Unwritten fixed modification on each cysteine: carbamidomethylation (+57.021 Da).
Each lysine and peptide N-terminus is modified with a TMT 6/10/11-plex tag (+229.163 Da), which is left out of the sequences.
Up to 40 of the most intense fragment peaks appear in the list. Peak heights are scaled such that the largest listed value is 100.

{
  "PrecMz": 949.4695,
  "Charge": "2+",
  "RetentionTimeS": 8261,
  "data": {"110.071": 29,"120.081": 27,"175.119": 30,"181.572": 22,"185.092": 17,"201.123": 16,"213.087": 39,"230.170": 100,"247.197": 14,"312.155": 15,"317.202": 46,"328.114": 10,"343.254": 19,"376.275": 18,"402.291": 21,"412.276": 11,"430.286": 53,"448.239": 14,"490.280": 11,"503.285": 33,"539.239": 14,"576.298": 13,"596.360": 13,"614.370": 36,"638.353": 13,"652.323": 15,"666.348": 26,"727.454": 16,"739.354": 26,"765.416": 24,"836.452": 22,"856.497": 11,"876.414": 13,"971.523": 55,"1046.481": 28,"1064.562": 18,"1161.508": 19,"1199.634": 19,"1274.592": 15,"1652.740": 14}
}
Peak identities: 175.12 [y(1)] | 490.28 [y(4)] | 448.24 [b(1)] | 576.30 [b(2)] | 120.08 [imm(F)] | 230.17 [intact tag]
ID: W[Dioxidation]QIGEQEFEALMR (40%)
Observed mass: 1896.924 Da

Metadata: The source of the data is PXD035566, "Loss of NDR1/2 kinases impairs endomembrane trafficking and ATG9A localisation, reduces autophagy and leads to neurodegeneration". The sample under study is from Mus musculus. Protein cleavage by trypsin. Measured on Orbitrap Eclipse (HCD).